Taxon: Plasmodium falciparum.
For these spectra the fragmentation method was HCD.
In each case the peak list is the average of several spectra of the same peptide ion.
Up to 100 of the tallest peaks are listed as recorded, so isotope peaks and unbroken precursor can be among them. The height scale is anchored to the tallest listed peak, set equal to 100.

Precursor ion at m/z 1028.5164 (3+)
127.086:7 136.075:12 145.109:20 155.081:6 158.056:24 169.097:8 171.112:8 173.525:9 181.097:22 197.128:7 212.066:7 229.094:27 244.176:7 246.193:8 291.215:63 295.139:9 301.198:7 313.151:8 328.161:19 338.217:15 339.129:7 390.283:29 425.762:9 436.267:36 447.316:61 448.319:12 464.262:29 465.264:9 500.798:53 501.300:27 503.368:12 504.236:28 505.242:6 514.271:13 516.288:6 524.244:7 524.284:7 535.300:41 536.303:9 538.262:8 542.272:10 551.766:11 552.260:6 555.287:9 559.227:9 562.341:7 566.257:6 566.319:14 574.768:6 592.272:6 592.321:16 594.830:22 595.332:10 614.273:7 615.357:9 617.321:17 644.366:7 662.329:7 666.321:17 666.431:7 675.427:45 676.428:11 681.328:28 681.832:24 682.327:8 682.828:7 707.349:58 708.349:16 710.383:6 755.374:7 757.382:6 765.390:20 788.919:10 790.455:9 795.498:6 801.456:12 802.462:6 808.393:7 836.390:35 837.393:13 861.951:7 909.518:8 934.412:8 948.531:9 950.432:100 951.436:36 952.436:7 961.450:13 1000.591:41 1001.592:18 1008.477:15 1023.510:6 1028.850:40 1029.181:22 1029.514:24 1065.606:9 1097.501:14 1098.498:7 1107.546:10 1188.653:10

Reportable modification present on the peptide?
Yes, modified as follows: an iTRAQ 4-plex tag on the N-terminus and an iTRAQ 4-plex tag on K26.

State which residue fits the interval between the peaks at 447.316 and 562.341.
A gap of 115.025 fits aspartate (D), residue mass 115.027.

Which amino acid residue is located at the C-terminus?
Lysine, i.e. K.

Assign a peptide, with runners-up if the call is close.
(itraq4)-VGYAGDENPTNVFSSNVGMPLDLDRK(itraq4) (very high)

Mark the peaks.
imm Y = 136.075; tag ion = 145.109; b1 = 244.176; y1 = 291.215; int. NPT-H2O = 295.139; b2 = 301.198; int. NPT = 313.151; y4++ = 338.217; a3 = 436.267; y2 = 447.316; y2 isotope = 448.319; b3 = 464.262; b3 isotope = 465.264; y7++ = 500.798; y7++ isotope = 501.300; b4 = 535.300; b4 isotope = 536.303; y3 = 562.341; y8++ = 566.319; b5 = 592.321; y9++ = 594.830; y9++ isotope = 595.332; y10++ = 644.366; y4 = 675.427; y4 isotope = 676.428; b6 = 707.349; b6 isotope = 708.349; int. PLDLDR = 710.383; y5 = 790.455; a7 = 808.393; b7 = 836.390; b7 isotope = 837.393; y14++ = 861.951; b8 = 950.432; b8 isotope = 951.436; b8 2nd isotope = 952.436; y7 = 1000.591; y7 isotope = 1001.592; y9 = 1188.653

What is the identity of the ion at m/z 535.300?
m/z 535.300 is b4: the first 4 residues (VGYA), charge 1+.